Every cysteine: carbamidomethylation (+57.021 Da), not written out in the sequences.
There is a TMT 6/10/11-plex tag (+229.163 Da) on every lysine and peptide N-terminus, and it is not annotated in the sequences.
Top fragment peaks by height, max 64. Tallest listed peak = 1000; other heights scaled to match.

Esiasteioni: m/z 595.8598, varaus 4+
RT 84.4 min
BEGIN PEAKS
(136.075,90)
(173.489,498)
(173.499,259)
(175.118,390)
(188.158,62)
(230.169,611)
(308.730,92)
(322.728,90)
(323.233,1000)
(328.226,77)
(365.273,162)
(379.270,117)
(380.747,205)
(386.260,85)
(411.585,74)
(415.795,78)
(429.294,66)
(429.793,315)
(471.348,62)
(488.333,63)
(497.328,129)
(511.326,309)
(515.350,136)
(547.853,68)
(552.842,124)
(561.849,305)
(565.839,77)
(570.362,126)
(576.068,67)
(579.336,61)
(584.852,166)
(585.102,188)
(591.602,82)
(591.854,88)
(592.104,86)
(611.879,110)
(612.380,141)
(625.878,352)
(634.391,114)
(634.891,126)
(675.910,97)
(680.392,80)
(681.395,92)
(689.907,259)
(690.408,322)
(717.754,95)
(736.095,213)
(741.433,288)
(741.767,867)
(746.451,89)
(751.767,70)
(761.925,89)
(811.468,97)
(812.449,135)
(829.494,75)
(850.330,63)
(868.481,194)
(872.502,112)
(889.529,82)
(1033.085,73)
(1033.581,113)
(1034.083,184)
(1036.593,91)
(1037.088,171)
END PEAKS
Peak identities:
| m/z | ion |
|---|---|
| 175.118 | y1 +R |
| 323.233 | y3²⁺ +LK |
| 380.747 | y4²⁺ +D |
| 889.529 | y5 +E |
| 565.839 | y7²⁺ +QL |
| 680.392 | y9²⁺ +TQ |
| 761.925 | y10²⁺ +Y |
| 812.449 | y11²⁺ +T |
| 322.728 | b2²⁺ +GK |
| 379.270 | b3²⁺ +L |
| 429.793 | b4²⁺ +T |
| 511.326 | b5²⁺ +Y |
| 561.849 | b6²⁺ +T |
| 625.878 | b7²⁺ +Q |
| 689.907 | b8²⁺ +Q |
| 746.451 | b9²⁺ +L |
| 868.481 | b11²⁺ +ED |
| 515.350 | y2-NH3 |
| 872.502 | y5-NH3 |
| 552.842 | b6-H2O²⁺ |
| 681.395 | b8-NH3²⁺ |
| 591.602 | precursor-NH3⁴⁺ |
| 471.348 | int(KL) |
| 136.075 | imm Y |
| 230.169 | tag ion |
| 591.854 | precursor-NH3⁴⁺ 13C |
| 592.104 | precursor-NH3⁴⁺ 13C2 |
| 690.408 | b8²⁺ 13C |
Putative peptide: GKLTYTQQLEDLKR (99%)
Formula: C98[13C]12H185N24[15N]3O30 | Theoretical neutral mass: 2379.4094 Da | Mass error: +0.3 ppm | Matched intensity: 53% | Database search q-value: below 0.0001 | Measured neutral mass: 2379.410 Da

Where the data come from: Source species: Sus scrofa domesticus. Conditions of this sample: strain: Large White; material: myocardial tissue. Digestion: trypsin. How were the spectra acquired? On Orbitrap Fusion, using HCD.